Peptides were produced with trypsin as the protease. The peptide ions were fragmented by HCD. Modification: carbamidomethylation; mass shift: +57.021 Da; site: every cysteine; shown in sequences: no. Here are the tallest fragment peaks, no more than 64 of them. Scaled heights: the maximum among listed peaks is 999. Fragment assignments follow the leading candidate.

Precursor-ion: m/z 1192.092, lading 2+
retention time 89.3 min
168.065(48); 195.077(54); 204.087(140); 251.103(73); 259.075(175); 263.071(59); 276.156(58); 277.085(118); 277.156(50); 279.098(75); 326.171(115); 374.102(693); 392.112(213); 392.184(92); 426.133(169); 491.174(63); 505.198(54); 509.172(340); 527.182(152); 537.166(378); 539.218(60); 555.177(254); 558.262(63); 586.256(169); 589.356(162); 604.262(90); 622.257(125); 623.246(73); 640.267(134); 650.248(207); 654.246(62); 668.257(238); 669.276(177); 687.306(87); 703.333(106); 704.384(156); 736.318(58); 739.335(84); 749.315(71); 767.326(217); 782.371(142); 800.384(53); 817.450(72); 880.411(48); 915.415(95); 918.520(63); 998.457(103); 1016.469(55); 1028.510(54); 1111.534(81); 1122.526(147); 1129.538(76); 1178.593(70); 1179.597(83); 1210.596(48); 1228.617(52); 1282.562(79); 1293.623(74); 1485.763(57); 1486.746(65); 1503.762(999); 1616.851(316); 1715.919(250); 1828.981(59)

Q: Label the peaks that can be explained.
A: internal-DY-CO = 251.103, b2-H2O = 259.075, internal-M(ox)D = 263.071, y2 = 276.156, b2 = 277.085, internal-YI = 277.156, internal-DY = 279.098, internal-PID = 326.171, b3-H2O = 374.102, b3 = 392.112, internal-DYI = 392.184, internal-M(ox)DY = 426.133, b4-CH4SO = 491.174, a4 = 527.182, b4-H2O = 537.166, internal-M(ox)DYI = 539.218, b4 = 555.177, internal-PIDME = 586.256, y5 = 589.356, b5-CH4SO = 604.262, a5 = 640.267, b5-H2O = 650.248, b5 = 668.257, internal-PIDMET = 687.306, b6-CH4SO = 703.333, y6 = 704.384, a6 = 739.335, b6-H2O = 749.315, b6 = 767.326, b7 = 880.411, y8 = 918.520, y10 = 1178.593, y10 M+1 = 1179.597, y11 = 1293.623, y13-H2O = 1485.763, y13-NH3 = 1486.746, y13 = 1503.762, y14 = 1616.851, y15 = 1715.919, y16 = 1828.981

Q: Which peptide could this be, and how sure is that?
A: {"EM(ox)DYIVLPIDMETIDTLVEK": "secure, 99%"}

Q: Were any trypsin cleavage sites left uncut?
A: None.

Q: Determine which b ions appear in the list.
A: b2, b3, b4, b5, b6 and b7.

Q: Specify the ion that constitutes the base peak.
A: m/z 1503.762 is assigned as y13, that is, the last 13 residues (PIDMETIDTLVEK), charge 1+.